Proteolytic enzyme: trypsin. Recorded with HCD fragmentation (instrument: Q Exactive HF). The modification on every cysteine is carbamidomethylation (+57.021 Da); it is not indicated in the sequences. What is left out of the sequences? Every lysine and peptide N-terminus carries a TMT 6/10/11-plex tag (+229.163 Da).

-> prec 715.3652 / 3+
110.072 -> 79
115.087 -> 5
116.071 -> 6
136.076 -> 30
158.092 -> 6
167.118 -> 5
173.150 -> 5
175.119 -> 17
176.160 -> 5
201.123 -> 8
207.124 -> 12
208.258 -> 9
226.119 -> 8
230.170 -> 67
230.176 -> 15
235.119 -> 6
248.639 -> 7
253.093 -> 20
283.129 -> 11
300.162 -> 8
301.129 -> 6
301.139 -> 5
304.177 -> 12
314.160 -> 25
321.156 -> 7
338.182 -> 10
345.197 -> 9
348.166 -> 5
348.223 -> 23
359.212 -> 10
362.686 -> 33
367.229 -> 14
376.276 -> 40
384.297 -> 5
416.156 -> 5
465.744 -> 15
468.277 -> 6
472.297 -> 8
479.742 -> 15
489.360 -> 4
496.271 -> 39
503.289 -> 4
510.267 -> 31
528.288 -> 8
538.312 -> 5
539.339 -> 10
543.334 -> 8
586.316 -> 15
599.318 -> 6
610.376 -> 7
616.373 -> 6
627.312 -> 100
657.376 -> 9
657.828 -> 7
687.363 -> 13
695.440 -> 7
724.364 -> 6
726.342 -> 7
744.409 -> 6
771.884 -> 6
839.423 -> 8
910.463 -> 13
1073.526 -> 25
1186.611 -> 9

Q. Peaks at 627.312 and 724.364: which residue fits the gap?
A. The distance between the peaks is 97.052, which fits the residue mass of proline (P), 97.053.

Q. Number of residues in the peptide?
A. Residue count: 16.

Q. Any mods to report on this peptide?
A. None to report.

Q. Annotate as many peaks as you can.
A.
H immonium 110.072
Y immonium 136.076
y1-NH3 158.092
y1 175.119
int PH-CO 207.124
intact tag 230.170
int PH 235.119
b2²⁺ 248.639
b3²⁺ 314.160
y2-NH3 321.156
y2 338.182
b4²⁺ 362.686
b1 367.229
a2 468.277
b6²⁺ 479.742
b2 496.271
y4 510.267
a3 599.318
b3 627.312
b4 724.364
y6 726.342
y7 839.423
y8 910.463
y9 1073.526
y10 1186.611

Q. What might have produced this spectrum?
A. HEMPPHIYAITDTAYR
Probability correct: 0.99

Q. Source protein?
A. Myosin-9 (MYH9, P35579), residues 144 to 159.

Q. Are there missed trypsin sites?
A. No.